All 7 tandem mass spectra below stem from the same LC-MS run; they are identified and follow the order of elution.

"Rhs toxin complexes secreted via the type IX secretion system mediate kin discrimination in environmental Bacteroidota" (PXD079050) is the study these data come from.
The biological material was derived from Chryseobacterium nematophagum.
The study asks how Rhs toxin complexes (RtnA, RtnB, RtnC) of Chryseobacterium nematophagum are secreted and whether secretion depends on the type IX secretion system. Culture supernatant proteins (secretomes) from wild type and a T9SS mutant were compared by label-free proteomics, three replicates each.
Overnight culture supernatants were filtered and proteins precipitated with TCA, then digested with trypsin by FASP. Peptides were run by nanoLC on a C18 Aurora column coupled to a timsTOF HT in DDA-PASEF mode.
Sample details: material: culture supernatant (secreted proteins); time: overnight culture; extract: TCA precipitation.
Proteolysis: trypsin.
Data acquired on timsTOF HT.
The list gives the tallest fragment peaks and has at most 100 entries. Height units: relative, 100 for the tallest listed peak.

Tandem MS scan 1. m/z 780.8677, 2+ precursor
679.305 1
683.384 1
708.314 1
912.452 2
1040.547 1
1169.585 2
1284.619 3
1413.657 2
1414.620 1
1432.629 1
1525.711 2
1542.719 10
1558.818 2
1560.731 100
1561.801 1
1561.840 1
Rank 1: FEDEKNDLQHTGK (very likely)
Modified residues: none
Elemental formula: C66H101N19O25
Theoretical neutral mass: 1559.7216 Da
Precursor error: -0.5 ppm
Measured neutral mass: 1559.721 Da
What each peak is: 679.305 [b11++]; 683.384 [y6]; 912.452 [y8]; 1040.547 [y9]; 1169.585 [y10]; 1284.619 [y11]; 1413.657 [y12]; 1414.620 [b12]; 1560.731 [precursor]

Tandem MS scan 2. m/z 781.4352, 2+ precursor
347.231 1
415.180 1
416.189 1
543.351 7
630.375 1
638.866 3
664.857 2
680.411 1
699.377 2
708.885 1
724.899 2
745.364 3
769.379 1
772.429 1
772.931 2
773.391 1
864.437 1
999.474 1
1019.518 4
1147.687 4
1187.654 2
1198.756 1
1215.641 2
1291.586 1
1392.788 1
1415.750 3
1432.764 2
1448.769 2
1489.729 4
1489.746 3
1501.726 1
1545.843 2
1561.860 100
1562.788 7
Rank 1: IGDEPEKLHPVLSK (near certain)
Modified residues: none
Elemental formula: C70H116N18O22
Theoretical neutral mass: 1560.8512 Da
Precursor error: +3.0 ppm
Measured neutral mass: 1560.856 Da
What each peak is: 347.231 [y3]; 415.180 [b4]; 543.351 [y5]; 638.866 [y11++]; 664.857 [b12++]; 680.411 [y6]; 699.377 [b13-H2O++]; 724.899 [y13++]; 769.379 [b7]; 772.429 [precursor-H2O++]; 772.931 [precursor-NH3++]; 864.437 [b8-H2O]; 1019.518 [b9]; 1147.687 [y10]; 1215.641 [b11]; 1415.750 [b13]; 1448.769 [y13]; 1561.860 [precursor]

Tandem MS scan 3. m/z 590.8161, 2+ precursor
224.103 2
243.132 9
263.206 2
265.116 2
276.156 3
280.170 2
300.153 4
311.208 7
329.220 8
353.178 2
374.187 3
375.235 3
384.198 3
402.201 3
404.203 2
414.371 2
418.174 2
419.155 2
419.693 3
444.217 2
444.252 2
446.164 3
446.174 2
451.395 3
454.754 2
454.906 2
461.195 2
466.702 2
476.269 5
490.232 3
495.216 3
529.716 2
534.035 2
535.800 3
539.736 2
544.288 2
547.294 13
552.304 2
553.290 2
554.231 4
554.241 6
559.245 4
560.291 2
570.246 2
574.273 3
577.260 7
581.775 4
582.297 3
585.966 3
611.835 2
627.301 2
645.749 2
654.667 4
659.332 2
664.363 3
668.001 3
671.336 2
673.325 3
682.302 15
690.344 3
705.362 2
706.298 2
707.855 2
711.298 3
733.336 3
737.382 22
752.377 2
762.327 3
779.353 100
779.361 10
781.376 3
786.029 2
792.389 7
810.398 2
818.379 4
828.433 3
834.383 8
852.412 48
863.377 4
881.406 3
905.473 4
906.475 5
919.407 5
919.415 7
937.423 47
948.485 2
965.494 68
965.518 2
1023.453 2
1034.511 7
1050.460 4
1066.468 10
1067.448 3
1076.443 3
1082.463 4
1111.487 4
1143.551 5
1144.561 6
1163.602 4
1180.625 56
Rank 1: SKLDFNSIEK (near certain)
Modified residues: none
Elemental formula: C52H85N13O18
Theoretical neutral mass: 1179.6136 Da
Precursor error: +3.5 ppm
Measured neutral mass: 1179.618 Da
What each peak is: 276.156 [y2]; 311.208 [b3-H2O]; 329.220 [b3]; 353.178 [b6++]; 444.252 [b4]; 476.269 [y4]; 490.232 [int LDFN]; 547.294 [y9++]; 582.297 [precursor-NH3++]; 705.362 [b6]; 737.382 [y6]; 792.389 [b7]; 834.383 [y7-H2O]; 852.412 [y7]; 905.473 [b8]; 948.485 [y8-NH3]; 965.494 [y8]; 1034.511 [b9]; 1180.625 [precursor]

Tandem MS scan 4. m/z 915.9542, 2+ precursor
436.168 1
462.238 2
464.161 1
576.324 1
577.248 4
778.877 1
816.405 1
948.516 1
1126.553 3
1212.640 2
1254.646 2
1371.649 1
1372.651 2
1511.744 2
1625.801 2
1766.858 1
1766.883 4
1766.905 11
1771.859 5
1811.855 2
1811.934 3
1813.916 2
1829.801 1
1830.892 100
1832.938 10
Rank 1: GC[+57.0215]M[+15.9949]VIKPYGYAIWEK (very likely)
Modified residues: carbamidomethylation on C2 and oxidation on M3
Elemental formula: C85H127N19O22S2
Theoretical neutral mass: 1829.8844 Da
Precursor error: +5.1 ppm
Measured neutral mass: 1829.894 Da
What each peak is: 436.168 [a4]; 462.238 [y3]; 464.161 [b4]; 577.248 [b5]; 1126.553 [y9]; 1254.646 [y10]; 1830.892 [precursor]

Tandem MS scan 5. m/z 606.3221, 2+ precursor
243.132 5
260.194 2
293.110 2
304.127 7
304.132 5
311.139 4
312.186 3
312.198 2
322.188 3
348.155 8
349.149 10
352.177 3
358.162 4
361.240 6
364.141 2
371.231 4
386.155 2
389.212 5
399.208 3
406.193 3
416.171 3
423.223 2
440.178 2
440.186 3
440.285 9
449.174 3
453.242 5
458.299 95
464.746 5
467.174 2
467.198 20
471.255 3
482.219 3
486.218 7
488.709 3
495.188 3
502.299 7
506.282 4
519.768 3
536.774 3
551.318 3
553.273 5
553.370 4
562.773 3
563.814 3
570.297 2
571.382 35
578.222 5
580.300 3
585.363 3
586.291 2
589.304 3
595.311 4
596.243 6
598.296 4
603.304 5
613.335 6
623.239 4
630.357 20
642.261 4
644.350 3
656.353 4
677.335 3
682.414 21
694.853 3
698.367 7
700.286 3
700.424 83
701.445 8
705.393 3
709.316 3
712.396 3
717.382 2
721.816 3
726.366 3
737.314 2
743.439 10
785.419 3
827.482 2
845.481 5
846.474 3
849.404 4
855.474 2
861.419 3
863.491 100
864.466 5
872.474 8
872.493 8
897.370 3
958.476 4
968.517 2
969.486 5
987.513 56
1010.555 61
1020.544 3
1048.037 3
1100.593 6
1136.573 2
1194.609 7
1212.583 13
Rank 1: SNFYELPTLK (near certain)
Modified residues: none
Elemental formula: C57H86N12O17
Theoretical neutral mass: 1210.6234 Da
Precursor error: +5.2 ppm
Measured neutral mass: 1210.630 Da
What each peak is: 243.132 [int EL]; 260.194 [y2]; 311.139 [int FY]; 349.149 [b3]; 361.240 [y3]; 440.178 [int FYE]; 440.285 [y4-H2O]; 458.299 [y4]; 495.188 [b4-NH3]; 553.370 [y5-H2O]; 571.382 [y5]; 623.239 [b5-H2O]; 682.414 [y6-H2O]; 700.424 [y6]; 737.314 [b6-NH3]; 845.481 [y7-H2O]; 846.474 [y7-NH3]; 863.491 [y7]; 1010.555 [y8]

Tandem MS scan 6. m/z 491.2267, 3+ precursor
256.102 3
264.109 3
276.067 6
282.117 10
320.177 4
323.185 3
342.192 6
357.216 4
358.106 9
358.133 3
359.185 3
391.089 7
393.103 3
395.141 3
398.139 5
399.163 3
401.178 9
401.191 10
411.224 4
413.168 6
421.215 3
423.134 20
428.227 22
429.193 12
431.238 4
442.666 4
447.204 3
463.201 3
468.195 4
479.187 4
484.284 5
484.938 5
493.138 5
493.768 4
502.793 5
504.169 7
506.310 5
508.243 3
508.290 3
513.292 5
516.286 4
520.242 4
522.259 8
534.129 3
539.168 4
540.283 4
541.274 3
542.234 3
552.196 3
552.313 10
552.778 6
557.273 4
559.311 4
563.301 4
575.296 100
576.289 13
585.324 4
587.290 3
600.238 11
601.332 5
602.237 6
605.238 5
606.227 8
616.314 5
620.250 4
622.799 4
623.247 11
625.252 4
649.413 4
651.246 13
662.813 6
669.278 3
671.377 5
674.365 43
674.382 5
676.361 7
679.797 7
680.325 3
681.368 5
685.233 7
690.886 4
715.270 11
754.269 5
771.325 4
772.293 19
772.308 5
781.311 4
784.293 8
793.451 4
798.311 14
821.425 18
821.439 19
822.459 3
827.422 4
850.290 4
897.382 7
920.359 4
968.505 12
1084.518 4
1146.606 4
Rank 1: LDC[+57.0215]DFFVFSGHK (near certain)
Modified residues: carbamidomethylation on C3
Elemental formula: C68H94N16O19S
Theoretical neutral mass: 1470.6602 Da
Precursor error: -1.3 ppm
Measured neutral mass: 1470.658 Da
What each peak is: 323.185 [y3-H2O]; 411.224 [y7++]; 423.134 [int C[+57.0215]DF]; 428.227 [y4]; 575.296 [y5]; 623.247 [a5]; 651.246 [b5]; 674.365 [y6]; 679.797 [y11++]; 798.311 [b6]; 821.425 [y7]; 897.382 [b7]; 968.505 [y8]

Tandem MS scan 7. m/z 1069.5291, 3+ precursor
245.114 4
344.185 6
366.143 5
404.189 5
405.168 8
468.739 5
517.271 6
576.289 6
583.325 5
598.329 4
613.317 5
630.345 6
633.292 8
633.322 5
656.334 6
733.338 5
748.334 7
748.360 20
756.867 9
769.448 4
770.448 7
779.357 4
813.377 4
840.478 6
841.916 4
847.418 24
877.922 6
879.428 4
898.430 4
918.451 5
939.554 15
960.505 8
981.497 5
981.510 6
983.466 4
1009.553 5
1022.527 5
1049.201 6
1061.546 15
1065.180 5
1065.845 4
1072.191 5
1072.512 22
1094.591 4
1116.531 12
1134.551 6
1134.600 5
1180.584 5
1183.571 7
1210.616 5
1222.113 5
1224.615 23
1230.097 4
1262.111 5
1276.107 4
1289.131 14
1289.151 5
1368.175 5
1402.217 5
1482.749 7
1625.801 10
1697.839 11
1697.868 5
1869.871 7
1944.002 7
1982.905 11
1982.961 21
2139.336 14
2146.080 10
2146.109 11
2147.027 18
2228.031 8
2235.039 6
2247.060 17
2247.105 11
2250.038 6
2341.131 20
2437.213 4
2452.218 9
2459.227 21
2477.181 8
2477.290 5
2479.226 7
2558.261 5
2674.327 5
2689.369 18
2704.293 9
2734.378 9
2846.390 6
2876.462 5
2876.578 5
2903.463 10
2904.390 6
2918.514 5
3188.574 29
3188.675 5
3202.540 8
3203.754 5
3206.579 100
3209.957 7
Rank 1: IREEQPDLLTDSDIEDIYTLVDESIER (near certain)
Modified residues: none
Elemental formula: C137H220N34O54
Theoretical neutral mass: 3205.5514 Da
Precursor error: +4.4 ppm
Measured neutral mass: 3205.565 Da
What each peak is: 598.329 [b10++]; 633.322 [y5]; 656.334 [b5]; 748.360 [y6]; 756.867 [b13++]; 847.418 [y7]; 877.922 [b15++]; 960.505 [y8]; 981.497 [b8]; 983.466 [b17-NH3++]; 1061.546 [y9]; 1094.591 [b9]; 1180.584 [b20++]; 1224.615 [y10]; 1230.097 [b21++]; 1276.107 [y22++]; 1625.801 [b14]; 1869.871 [b16]; 1982.961 [b17]; 2247.060 [b19]; 2459.227 [b21]; 3206.579 [precursor]